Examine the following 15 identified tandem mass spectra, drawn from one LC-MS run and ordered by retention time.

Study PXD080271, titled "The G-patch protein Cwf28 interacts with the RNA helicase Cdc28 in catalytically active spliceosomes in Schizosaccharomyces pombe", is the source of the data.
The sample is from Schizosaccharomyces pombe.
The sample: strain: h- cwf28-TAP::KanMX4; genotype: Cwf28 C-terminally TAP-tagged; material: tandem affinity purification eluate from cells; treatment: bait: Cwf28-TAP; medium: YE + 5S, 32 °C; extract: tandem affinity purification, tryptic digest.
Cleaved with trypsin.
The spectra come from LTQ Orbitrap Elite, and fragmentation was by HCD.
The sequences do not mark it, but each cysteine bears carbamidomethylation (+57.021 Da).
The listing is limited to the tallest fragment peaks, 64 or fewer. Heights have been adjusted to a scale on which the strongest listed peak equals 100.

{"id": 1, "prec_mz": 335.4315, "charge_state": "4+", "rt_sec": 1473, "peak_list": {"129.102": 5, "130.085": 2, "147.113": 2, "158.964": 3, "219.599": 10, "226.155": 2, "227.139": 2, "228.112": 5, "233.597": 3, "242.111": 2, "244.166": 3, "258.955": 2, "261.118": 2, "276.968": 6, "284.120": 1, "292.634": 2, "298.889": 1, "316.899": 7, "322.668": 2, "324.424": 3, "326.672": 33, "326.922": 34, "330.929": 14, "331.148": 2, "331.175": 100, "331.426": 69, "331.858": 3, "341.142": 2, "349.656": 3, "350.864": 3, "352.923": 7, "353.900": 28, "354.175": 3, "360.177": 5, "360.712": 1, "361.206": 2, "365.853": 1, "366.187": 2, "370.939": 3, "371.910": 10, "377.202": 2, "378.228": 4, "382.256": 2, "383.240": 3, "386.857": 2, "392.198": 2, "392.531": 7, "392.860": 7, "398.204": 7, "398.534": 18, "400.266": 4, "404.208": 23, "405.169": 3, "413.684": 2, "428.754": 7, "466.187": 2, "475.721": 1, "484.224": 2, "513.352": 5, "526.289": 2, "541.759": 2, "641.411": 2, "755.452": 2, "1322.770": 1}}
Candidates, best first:
#1 KCGHTNQLRPK: very strong
Labelled peaks:
129.102,y1-H2O
130.085,y1-NH3
147.113,y1
226.155,y2-H2O
227.139,y2-NH3
233.597,b4-NH3²⁺
242.111,b4²⁺
244.166,y2
284.120,b5-NH3²⁺
292.634,b5²⁺
330.929,parent-H2O⁴⁺
331.175,parent-NH3⁴⁺
331.426,parent-NH3⁴⁺ M+1
331.858,y8³⁺
341.142,b6-NH3²⁺
349.656,b6²⁺
350.864,y9³⁺
365.853,b9³⁺
366.187,b9³⁺ M+1
378.228,y6²⁺
382.256,y3-H2O
383.240,y3-NH3
398.204,b10³⁺
400.266,y3
404.208,y10³⁺
405.169,b7-NH3²⁺
413.684,b7²⁺
428.754,y7²⁺
466.187,b4-NH3
513.352,y4
641.411,y5
755.452,y6

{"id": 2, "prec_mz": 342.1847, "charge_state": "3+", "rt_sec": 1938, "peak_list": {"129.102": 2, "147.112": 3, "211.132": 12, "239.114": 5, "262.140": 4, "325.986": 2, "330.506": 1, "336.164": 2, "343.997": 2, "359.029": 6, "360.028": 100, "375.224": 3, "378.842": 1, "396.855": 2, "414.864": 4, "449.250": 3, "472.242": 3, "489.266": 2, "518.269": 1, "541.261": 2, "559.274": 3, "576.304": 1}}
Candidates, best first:
#1 THPLSNLDK: very strong
Labelled peaks:
129.102,y1-H2O
147.112,y1
239.114,b2
262.140,y2
336.164,b3
375.224,y3
449.250,b4
472.242,y4-NH3
489.266,y4
518.269,b5-H2O
559.274,y5-NH3
576.304,y5

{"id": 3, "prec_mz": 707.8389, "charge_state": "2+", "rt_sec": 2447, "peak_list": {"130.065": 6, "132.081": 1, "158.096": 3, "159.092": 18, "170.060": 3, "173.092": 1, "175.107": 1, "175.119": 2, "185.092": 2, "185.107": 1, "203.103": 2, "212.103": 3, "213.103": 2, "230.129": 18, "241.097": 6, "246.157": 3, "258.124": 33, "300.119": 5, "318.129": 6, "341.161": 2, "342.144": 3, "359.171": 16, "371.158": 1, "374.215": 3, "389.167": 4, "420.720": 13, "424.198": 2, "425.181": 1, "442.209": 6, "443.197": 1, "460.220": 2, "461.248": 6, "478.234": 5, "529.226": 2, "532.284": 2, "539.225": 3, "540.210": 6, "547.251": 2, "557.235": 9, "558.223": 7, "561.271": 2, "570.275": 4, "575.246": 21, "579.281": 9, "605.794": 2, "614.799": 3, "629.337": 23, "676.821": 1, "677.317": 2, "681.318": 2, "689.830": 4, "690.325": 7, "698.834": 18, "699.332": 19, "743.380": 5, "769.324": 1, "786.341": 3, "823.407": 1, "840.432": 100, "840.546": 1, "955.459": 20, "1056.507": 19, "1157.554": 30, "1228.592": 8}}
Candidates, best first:
#1 WATTDPNPASQAR: very strong
Labelled peaks:
159.092,imm(W)
173.092,int(AT)
175.107,int(TT-CO)
175.119,y1
185.092,int(TT-H2O)
203.103,int(TT)
212.103,int(PN)
230.129,a2
246.157,y2
258.124,b2
300.119,int(TTD-H2O)
318.129,int(TTD)
341.161,b3-H2O
359.171,b3
374.215,y3
389.167,int(ATTD)
420.720,y8²⁺
442.209,b4-H2O
460.220,b4
461.248,y4
478.234,y9²⁺
532.284,y5
547.251,a5
557.235,b5-H2O
570.275,y11-H2O²⁺
575.246,b5
579.281,y11²⁺
605.794,y12-H2O²⁺
614.799,y12²⁺
629.337,y6
698.834,parent-H2O²⁺
699.332,parent-NH3²⁺
743.380,y7
786.341,b7
823.407,y8-NH3
840.432,y8
955.459,y9
1056.507,y10
1157.554,y11
1228.592,y12

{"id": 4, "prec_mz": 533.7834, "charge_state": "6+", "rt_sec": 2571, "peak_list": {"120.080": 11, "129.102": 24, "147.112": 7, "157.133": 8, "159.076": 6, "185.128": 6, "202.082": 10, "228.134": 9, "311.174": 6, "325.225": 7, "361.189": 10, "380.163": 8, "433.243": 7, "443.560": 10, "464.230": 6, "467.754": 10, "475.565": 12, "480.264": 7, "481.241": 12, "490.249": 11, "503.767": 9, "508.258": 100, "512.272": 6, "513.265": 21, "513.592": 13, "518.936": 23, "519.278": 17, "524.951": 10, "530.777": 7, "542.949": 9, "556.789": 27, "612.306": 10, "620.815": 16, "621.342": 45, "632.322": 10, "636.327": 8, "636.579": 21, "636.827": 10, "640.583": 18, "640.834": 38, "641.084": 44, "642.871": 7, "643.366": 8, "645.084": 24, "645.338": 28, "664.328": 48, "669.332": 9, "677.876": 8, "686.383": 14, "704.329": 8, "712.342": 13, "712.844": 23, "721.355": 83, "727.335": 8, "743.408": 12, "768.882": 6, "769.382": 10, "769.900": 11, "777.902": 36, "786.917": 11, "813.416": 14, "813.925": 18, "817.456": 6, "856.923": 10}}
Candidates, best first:
#1 KTMFLPVKPLESNSALNSQNEHTEVQKK: very strong
Labelled peaks:
120.080,imm(F)
129.102,y1-H2O
147.112,y1
157.133,int(AL-CO)
159.076,int(SA)
185.128,int(AL)
202.082,int(SN)
228.134,int(LN)
311.174,b5²⁺
325.225,int(PVK)
361.189,b3
380.163,int(TMF)
480.264,a4
481.241,y12³⁺
490.249,b4-H2O
508.258,b4
518.936,y13³⁺
524.951,b14³⁺
530.777,parent-H2O⁶⁺
556.789,y9²⁺
612.306,y10-NH3²⁺
620.815,y10²⁺
621.342,b5
642.871,b11²⁺
643.366,b11²⁺ M+1
664.328,y11²⁺
677.876,b12-NH3²⁺
686.383,b12²⁺
712.342,y12-H2O²⁺
712.844,y12-NH3²⁺
721.355,y12²⁺
743.408,b13²⁺
768.882,y13-H2O²⁺
769.382,y13-NH3²⁺
777.902,y13²⁺
786.917,b14²⁺
813.416,y14²⁺
813.925,b15-NH3²⁺
817.456,b7
856.923,y15²⁺

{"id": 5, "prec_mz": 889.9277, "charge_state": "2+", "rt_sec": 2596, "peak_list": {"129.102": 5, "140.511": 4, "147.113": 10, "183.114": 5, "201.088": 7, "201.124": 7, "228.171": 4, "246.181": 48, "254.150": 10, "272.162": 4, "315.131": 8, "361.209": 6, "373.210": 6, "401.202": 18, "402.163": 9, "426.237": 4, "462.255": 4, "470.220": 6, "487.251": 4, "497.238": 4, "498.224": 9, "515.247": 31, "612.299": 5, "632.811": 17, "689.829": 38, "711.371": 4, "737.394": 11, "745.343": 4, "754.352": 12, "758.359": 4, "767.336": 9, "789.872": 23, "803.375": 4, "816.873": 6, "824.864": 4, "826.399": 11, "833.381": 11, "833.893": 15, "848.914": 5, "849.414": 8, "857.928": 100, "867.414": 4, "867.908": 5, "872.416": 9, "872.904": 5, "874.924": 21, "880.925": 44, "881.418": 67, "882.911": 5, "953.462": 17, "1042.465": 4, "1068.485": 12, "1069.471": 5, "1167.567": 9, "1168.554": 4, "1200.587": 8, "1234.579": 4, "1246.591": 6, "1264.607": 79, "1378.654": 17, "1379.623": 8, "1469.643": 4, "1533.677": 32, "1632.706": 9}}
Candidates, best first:
#1 LSAENPVDTDKM[Oxidation]TDVK: very strong
Labelled peaks:
129.102,y1-H2O
147.113,y1
183.114,b2-H2O
201.088,int(AE)
201.124,b2
228.171,y2-H2O
246.181,y2
254.150,b3-H2O
272.162,b3
315.131,int(AEN)
361.209,y3
373.210,a4
401.202,b4
402.163,int(SAEN)
462.255,y4
487.251,a5
497.238,b5-H2O
498.224,b5-NH3
515.247,b5
612.299,b6
632.811,y11²⁺
689.829,y12²⁺
711.371,b7
737.394,y6
745.343,y13-H2O²⁺
754.352,y13²⁺
767.336,b14²⁺
789.872,y14²⁺
816.873,b15²⁺
824.864,y15-NH3²⁺
826.399,b8
833.381,y15²⁺
857.928,parent-CH4SO²⁺
880.925,parent-H2O²⁺
881.418,parent-NH3²⁺
953.462,y8
1042.465,b10
1068.485,y9
1167.567,y10
1246.591,y11-H2O
1264.607,y11
1378.654,y12
1533.677,b14

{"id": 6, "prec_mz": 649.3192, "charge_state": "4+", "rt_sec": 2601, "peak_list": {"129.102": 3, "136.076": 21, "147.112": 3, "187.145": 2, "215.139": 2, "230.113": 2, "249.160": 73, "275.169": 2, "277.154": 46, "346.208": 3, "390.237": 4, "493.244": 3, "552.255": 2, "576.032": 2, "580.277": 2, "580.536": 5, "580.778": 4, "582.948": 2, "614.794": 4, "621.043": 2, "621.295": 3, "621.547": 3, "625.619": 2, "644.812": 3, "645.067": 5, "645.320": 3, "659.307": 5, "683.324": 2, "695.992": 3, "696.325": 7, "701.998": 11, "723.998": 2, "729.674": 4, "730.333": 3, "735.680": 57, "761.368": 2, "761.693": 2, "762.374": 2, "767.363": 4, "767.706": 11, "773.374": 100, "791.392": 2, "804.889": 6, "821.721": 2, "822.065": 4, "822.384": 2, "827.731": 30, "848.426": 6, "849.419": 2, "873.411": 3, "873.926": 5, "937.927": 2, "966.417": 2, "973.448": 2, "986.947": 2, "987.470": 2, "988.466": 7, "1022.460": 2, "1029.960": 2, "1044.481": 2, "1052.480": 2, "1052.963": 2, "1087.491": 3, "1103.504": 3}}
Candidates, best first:
#1 LYITQTEHSGVHGWHGGMSGIAQK: very strong
Labelled peaks:
129.102,y1-H2O
136.076,imm(Y)
147.112,y1
187.145,int(IT-CO)
215.139,int(IT)
230.113,int(TQ)
249.160,a2
275.169,y2
277.154,b2
346.208,y3
390.237,b3
493.244,y10²⁺
580.277,y22⁴⁺
582.948,b15³⁺
614.794,y12²⁺
621.043,y23⁴⁺
621.295,y23⁴⁺ M+1
621.547,y23⁴⁺ M+2
625.619,y18³⁺
644.812,parent-H2O⁴⁺
645.067,parent-NH3⁴⁺
645.320,parent-NH3⁴⁺ M+1
659.307,y19³⁺
683.324,y13²⁺
701.998,y20³⁺
735.680,y21³⁺
761.368,y15²⁺
773.374,y22³⁺
791.392,y8
804.889,y16²⁺
827.731,y23³⁺
848.426,y9
849.419,b7
873.411,y17²⁺
873.926,b15²⁺
937.927,y18²⁺
987.470,b18-H2O²⁺
988.466,y19²⁺
1052.480,y20²⁺

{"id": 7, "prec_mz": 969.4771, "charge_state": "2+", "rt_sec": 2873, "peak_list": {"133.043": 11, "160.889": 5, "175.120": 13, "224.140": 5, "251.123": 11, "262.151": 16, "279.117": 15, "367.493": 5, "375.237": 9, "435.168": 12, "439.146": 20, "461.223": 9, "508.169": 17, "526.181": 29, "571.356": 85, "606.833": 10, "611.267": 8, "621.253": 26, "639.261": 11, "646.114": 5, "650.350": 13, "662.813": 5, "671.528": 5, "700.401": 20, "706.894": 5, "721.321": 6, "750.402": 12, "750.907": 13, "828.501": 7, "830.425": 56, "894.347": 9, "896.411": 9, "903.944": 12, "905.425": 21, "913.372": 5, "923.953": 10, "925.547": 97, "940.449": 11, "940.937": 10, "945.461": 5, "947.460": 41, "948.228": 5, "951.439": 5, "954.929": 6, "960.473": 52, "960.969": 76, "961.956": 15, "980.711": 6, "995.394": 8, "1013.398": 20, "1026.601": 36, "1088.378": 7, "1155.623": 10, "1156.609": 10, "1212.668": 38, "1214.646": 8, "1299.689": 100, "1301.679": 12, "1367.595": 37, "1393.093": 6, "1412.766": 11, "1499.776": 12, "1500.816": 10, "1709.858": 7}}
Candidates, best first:
#1 MFCSISGETPKEPVISR: very strong
Labelled peaks:
133.043,imm(C(cam))
175.120,y1
251.123,a2
262.151,y2
279.117,b2
375.237,y3
439.146,b3
508.169,b4-H2O
526.181,b4
571.356,y5
606.833,y11²⁺
611.267,b11-NH3²⁺
621.253,b5-H2O
639.261,b5
650.350,y12²⁺
700.401,y6
706.894,y13²⁺
750.402,y14²⁺
750.907,y14²⁺ M+1
828.501,y7
830.425,y15²⁺
894.347,b8-H2O
903.944,y16²⁺
925.547,y8
960.473,parent-H2O²⁺
960.969,parent-NH3²⁺
995.394,b9-H2O
1013.398,b9
1026.601,y9
1155.623,y10
1212.668,y11
1299.689,y12
1367.595,b12
1412.766,y13

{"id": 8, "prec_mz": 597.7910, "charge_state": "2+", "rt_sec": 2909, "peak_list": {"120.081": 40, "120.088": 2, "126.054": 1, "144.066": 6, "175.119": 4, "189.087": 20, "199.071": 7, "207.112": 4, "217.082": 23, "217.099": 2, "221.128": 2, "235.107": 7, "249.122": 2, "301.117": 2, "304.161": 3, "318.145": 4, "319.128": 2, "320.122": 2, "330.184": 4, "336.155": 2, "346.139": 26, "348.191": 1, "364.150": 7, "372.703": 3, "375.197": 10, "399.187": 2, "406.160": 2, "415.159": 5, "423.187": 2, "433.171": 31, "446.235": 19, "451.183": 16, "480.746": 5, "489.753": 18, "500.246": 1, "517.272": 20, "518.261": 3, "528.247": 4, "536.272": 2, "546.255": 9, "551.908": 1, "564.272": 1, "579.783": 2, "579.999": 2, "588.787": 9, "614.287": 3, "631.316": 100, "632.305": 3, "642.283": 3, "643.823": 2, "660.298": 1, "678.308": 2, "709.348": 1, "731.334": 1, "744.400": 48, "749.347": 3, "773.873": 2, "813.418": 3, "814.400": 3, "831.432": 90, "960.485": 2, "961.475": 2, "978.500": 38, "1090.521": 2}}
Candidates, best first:
#1 DTFSINAAAER: very strong
Labelled peaks:
120.081,imm(F)
175.119,y1
189.087,a2
199.071,b2-H2O
207.112,int(FS-CO)
217.082,b2
217.099,int(FS-H2O)
221.128,int(TF-CO)
235.107,int(FS)
249.122,int(TF)
304.161,y2
330.184,int(FSI-H2O)
336.155,a3
346.139,b3-H2O
348.191,int(FSI)
364.150,b3
372.703,y7²⁺
375.197,y3
423.187,a4
433.171,b4-H2O
446.235,y4
451.183,b4
480.746,y9-H2O²⁺
489.753,y9²⁺
500.246,y5-NH3
517.272,y5
546.255,b5-H2O
588.787,parent-H2O²⁺
614.287,y6-NH3
631.316,y6
660.298,b6-H2O
678.308,b6
731.334,b7-H2O
744.400,y7
749.347,b7
813.418,y8-H2O
814.400,y8-NH3
831.432,y8
960.485,y9-H2O
961.475,y9-NH3
978.500,y9

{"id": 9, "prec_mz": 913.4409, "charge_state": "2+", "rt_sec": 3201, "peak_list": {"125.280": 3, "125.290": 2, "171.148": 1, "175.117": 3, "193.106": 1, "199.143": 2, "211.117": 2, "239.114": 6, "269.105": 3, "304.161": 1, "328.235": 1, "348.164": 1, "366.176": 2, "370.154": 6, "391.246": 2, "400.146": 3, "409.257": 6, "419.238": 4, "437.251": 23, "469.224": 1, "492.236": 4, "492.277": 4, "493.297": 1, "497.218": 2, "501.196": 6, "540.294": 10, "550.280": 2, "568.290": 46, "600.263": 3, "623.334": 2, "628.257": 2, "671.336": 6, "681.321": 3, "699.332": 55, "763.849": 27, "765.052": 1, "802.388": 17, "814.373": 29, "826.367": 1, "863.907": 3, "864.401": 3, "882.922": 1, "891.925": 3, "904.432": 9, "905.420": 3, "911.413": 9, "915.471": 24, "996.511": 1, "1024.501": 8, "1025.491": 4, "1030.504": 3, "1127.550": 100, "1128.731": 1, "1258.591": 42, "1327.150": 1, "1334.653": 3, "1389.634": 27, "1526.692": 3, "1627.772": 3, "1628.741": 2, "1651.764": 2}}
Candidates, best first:
#1 VVTHMMPDLPNVGMER: very strong
Labelled peaks:
171.148,a2
175.117,y1
199.143,b2
211.117,int(TH-CO)
239.114,int(TH)
269.105,int(HM)
304.161,y2
370.154,int(THM)
400.146,int(HMM)
409.257,a4
419.238,b4-H2O
437.251,b4
469.224,int(VTHM)
501.196,int(THMM)
540.294,a5
550.280,b5-H2O
568.290,b5
671.336,a6
681.321,b6-H2O
699.332,b6
763.849,y13²⁺
802.388,y7
814.373,y14²⁺
863.907,y15²⁺
864.401,y15²⁺ M+1
904.432,parent-H2O²⁺
911.413,b8
915.471,y8
1024.501,b9
1030.504,y9
1127.550,y10
1258.591,y11
1334.653,b12
1389.634,y12
1526.692,y13
1651.764,b15

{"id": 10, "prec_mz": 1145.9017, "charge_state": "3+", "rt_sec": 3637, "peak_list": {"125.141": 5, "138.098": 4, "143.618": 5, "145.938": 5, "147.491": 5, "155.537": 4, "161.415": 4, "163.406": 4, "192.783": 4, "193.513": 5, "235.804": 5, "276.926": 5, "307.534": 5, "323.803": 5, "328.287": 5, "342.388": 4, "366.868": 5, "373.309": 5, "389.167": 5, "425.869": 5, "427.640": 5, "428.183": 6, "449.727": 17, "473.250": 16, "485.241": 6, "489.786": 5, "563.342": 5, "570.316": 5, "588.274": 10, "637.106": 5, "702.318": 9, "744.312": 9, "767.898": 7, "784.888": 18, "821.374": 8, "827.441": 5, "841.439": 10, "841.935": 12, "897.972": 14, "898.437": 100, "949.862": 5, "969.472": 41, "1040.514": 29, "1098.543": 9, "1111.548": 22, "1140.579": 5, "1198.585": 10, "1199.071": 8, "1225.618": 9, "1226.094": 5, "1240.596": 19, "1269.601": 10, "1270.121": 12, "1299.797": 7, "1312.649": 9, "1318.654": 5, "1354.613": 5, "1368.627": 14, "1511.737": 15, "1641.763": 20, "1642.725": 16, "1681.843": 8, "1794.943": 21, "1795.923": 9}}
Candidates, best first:
#1 LLDDLEAKENEQLGLISGEGAEAAAPVNDPNSR: strong
Labelled peaks:
449.727,y8²⁺
473.250,y4
485.241,y9²⁺
570.316,b5
588.274,y5
702.318,y6
784.888,b14²⁺
821.374,y17²⁺
841.439,b15²⁺
841.935,b15²⁺ M+1
897.972,b16²⁺
898.437,y8
969.472,y9
1040.514,y10
1098.543,b21²⁺
1111.548,y11
1198.585,b23²⁺
1225.618,b24-NH3²⁺
1240.596,y12
1269.601,y25²⁺
1368.627,y14
1511.737,b13
1641.763,y17
1681.843,b15
1794.943,b16

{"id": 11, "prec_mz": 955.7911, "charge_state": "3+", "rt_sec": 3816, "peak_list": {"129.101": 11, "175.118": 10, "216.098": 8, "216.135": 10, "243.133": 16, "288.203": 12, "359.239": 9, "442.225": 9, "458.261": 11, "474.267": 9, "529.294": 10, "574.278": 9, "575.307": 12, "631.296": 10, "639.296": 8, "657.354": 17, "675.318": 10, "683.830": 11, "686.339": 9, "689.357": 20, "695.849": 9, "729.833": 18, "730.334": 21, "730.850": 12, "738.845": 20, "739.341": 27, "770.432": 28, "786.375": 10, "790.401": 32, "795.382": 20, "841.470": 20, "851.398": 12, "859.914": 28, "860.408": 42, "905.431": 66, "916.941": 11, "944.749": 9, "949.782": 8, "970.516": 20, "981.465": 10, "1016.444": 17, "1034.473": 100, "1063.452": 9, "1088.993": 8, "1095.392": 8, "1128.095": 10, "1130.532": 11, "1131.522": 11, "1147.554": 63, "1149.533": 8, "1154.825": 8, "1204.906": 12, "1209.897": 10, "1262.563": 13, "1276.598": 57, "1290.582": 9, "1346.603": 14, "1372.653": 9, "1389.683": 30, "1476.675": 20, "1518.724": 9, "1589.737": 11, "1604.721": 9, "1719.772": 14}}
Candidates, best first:
#1 SKIEAQLAECMSQLELEDTNTDALR: very strong
Labelled peaks:
175.118,y1
216.098,int(SQ)
216.135,b2
243.133,int(IE)
288.203,y2
359.239,y3
442.225,int(IEAQ)
458.261,b4
474.267,y4
529.294,b5
574.278,y10²⁺
575.307,y5
631.296,b11²⁺
657.354,b6
686.339,y12-H2O²⁺
689.357,y6
729.833,b13-H2O²⁺
730.334,b13-NH3²⁺
738.845,b13²⁺
739.341,b13²⁺ M+1
770.432,b7
786.375,b14-H2O²⁺
790.401,y7
795.382,b14²⁺
841.470,b8
851.398,b15-NH3²⁺
859.914,b15²⁺
860.408,b15²⁺ M+1
905.431,y8
949.782,parent-H2O³⁺
970.516,b9
1016.444,y9-H2O
1034.473,y9
1088.993,b19²⁺
1130.532,b10
1147.554,y10
1276.598,y11
1372.653,y12-NH3
1389.683,y12
1476.675,b13
1589.737,b14

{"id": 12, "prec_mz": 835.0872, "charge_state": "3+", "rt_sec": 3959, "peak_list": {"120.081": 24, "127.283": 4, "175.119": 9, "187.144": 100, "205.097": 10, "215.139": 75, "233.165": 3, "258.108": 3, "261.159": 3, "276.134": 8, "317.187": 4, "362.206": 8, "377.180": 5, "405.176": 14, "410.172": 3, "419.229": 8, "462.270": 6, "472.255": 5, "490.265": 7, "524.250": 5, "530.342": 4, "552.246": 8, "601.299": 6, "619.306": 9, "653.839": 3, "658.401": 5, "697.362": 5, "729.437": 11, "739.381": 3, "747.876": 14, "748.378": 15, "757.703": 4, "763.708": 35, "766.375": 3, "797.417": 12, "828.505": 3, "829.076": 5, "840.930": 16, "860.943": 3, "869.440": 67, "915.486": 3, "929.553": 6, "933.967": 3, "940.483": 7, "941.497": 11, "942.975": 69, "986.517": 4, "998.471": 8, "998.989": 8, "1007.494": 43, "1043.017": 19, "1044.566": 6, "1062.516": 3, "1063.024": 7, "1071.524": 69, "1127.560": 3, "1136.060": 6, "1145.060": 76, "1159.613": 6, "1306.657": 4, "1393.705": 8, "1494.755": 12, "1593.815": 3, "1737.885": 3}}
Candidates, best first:
#1 TLFGAEFGSVTSFDDTVAQNLKR: very strong
Labelled peaks:
120.081,imm(F)
175.119,y1
187.144,a2
205.097,int(FG)
215.139,b2
233.165,int(LF-CO)
258.108,int(GAE)
261.159,int(LF)
276.134,int(FGA)
362.206,b3
405.176,int(FGAE)
419.229,b4
462.270,a5
472.255,b5-H2O
490.265,b5
530.342,y4
601.299,b6-H2O
619.306,b6
653.839,y11²⁺
658.401,y5
697.362,y12²⁺
729.437,y6
747.876,y13²⁺
748.378,y13²⁺ M+1
763.708,y21³⁺
766.375,b7
797.417,y14²⁺
828.505,y7
829.076,parent-H2O³⁺
840.930,y15²⁺
869.440,y16²⁺
929.553,y8
933.967,y17-H2O²⁺
942.975,y17²⁺
998.989,y18-NH3²⁺
1007.494,y18²⁺
1043.017,y19²⁺
1044.566,y9
1062.516,y20-H2O²⁺
1063.024,y20-NH3²⁺
1071.524,y20²⁺
1136.060,y21-H2O²⁺
1145.060,y21²⁺
1159.613,y10
1393.705,y12
1494.755,y13
1593.815,y14
1737.885,y16

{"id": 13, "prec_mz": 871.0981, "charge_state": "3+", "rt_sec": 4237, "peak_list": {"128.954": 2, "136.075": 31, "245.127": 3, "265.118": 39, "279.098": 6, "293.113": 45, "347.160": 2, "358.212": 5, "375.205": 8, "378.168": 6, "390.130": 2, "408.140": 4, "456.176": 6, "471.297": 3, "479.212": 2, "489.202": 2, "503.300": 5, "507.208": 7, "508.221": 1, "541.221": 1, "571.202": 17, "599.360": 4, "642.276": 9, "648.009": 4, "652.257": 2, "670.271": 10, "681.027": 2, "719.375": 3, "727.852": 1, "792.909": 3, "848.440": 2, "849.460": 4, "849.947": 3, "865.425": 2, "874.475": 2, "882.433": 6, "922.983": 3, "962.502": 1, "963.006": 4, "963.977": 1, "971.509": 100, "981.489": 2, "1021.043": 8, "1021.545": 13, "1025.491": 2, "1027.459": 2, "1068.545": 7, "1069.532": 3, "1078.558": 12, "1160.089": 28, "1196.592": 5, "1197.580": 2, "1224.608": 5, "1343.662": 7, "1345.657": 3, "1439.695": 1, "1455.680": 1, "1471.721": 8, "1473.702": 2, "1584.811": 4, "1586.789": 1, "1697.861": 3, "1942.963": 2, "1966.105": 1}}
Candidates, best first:
#1 YEYDVPFLLQFQSVYTDKPMK: very strong
Labelled peaks:
136.075,imm(Y)
245.127,int(PF)
265.118,a2
279.098,int(YD)
293.113,b2
358.212,int(PFL)
375.205,y3
378.168,int(YDV)
390.130,int(EYD-H2O)
408.140,int(EYD)
456.176,b3
471.297,int(PFLL)
479.212,int(VYTD)
503.300,y4
507.208,int(EYDV)
571.202,b4
642.276,a5
652.257,b5-H2O
670.271,b5
719.375,y6
727.852,y12-NH3²⁺
792.909,y13²⁺
865.425,parent-NH3³⁺
882.433,y7
922.983,y15²⁺
962.502,y16-H2O²⁺
971.509,y16²⁺
1021.043,y17²⁺
1021.545,y17²⁺ M+1
1068.545,y9
1078.558,y18²⁺
1160.089,y19²⁺
1196.592,y10
1224.608,y20²⁺
1343.662,y11
1471.721,y12
1584.811,y13

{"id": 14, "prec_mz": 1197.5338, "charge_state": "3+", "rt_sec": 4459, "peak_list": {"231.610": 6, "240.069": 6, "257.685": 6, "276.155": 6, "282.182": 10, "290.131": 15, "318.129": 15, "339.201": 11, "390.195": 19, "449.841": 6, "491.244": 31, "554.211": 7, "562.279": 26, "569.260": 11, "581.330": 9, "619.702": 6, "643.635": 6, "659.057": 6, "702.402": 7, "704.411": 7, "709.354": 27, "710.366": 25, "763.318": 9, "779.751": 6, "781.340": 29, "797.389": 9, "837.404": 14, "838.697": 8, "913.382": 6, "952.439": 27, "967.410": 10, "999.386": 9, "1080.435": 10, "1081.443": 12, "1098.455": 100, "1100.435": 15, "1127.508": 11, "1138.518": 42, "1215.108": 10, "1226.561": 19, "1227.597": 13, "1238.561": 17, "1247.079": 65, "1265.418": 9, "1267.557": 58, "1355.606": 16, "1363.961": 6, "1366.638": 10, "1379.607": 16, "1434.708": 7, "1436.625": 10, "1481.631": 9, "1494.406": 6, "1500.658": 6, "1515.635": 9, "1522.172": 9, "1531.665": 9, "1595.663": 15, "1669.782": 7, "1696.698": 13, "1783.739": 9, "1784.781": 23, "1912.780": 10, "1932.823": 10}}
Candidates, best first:
#1 WMPDPEDAGVPLAGLEESTDNVEWDQFATNEK: strong
Labelled peaks:
276.155,y2
282.182,int(PLA)
290.131,a2
318.129,b2
339.201,int(PLAG)
390.195,y3
491.244,y4
554.211,int(PDPED)
562.279,y5
569.260,int(PEDAGV)
581.330,int(PLAGLE)
709.354,y6
837.404,y7
952.439,y8
999.386,b9
1080.435,b10-H2O
1081.443,b10-H2O M+1
1098.455,b10
1138.518,y9
1238.561,y22-NH3²⁺
1247.079,y22²⁺
1267.557,y10
1366.638,y11
1379.607,b13
1436.625,b14
1522.172,y28-H2O²⁺

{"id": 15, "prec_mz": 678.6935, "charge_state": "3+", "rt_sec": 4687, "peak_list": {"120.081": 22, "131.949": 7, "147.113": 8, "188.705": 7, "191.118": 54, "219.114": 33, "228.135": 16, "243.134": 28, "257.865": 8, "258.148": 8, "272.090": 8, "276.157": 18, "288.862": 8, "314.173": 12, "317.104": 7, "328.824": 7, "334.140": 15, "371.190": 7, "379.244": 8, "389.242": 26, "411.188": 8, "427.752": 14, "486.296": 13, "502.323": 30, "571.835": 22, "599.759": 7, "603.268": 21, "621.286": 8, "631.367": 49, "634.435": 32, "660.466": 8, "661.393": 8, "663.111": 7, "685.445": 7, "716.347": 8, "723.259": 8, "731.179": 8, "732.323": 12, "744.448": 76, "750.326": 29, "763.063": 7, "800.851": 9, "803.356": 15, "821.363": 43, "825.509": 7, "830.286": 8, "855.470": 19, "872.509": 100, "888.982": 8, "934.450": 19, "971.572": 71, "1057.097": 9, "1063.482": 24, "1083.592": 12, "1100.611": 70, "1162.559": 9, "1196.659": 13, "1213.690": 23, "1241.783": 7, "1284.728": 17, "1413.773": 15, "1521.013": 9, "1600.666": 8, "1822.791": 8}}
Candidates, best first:
#1 AFDSSLEALEVQLELLEK: very strong
Labelled peaks:
120.081,imm(F)
147.113,y1
191.118,a2
219.114,b2
228.135,int(VQ)
243.134,int(LE)
258.148,y2-H2O
276.157,y2
314.173,int(LEA)
334.140,b3
371.190,int(QLE)
389.242,y3
427.752,y7-H2O²⁺
486.296,y8²⁺
502.323,y4
603.268,b6-H2O
621.286,b6
631.367,y5
732.323,b7-H2O
744.448,y6
750.326,b7
803.356,b8-H2O
821.363,b8
855.470,y7-NH3
872.509,y7
934.450,b9
971.572,y8
1063.482,b10
1083.592,y9-NH3
1100.611,y9
1162.559,b11
1196.659,y10-NH3
1213.690,y10
1284.728,y11
1413.773,y12